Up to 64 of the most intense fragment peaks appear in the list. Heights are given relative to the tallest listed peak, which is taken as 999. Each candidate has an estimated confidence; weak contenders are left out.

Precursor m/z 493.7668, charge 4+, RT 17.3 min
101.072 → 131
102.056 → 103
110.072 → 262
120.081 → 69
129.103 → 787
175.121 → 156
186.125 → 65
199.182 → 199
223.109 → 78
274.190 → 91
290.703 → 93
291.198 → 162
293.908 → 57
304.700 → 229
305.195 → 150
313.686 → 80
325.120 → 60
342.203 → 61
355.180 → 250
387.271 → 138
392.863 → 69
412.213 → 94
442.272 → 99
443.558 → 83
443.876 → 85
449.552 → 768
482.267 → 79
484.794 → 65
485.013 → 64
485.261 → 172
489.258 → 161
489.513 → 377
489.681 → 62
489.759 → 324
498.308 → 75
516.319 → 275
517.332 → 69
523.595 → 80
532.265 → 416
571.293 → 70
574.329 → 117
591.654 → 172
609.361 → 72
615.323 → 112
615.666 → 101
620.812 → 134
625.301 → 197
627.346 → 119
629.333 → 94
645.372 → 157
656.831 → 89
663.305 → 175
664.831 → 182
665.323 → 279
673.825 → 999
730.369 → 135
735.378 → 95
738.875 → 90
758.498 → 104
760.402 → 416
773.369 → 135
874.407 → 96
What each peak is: 175.121 (y1), 274.190 (y2), 387.271 (y3), 516.319 (y4), 625.301 (y12(2+)), 673.825 (y13(2+)), 730.369 (y14(2+)), 591.654 (y17(3+)), 615.323 (y18(3+)), 629.333 (b13(2+)), 664.831 (b14(2+)), 443.558 (b14(3+)), 498.308 (y4-H2O), 627.346 (y5-NH3), 313.686 (y5-H2O(2+)), 665.323 (y13-NH3(2+)), 609.361 (b6-NH3), 304.700 (b6-H2O(2+)), 305.195 (b6-NH3(2+)), 620.812 (b13-NH3(2+)), 101.072 (a1), 489.258 (parent-H2O(4+)), 489.513 (parent-NH3(4+)), 186.125 (GK internal), 342.203 (ELV internal), 102.056 (Imm-E)
Ranking:
1. QAGKKIPGEPAAAAQELVR with a potassium ion in place of a proton (+37.956 Da); the site is not settled: probable, 90%
Protein match: Electron transfer flavoprotein subunit beta (DEACI_0459, A0A8S0X370); Position in protein: 230-248; Taxon: Acididesulfobacillus acetoxydans

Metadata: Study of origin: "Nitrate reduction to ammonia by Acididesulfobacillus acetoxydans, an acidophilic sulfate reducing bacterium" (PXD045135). organism=Acididesulfobacillus acetoxydans. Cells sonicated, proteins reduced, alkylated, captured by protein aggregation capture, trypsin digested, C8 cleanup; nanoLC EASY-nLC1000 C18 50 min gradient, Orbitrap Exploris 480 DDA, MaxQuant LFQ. Recorded for this sample: strain: DSM 29876; material: cells; medium: anoxic basal medium with glycerol and yeast extract; time: mid-exponential phase; treatment: sulfate as electron acceptor (20 mM sulfate). Proteins were proteolysed with trypsin. Instrument and fragmentation method: Orbitrap Exploris 480, HCD.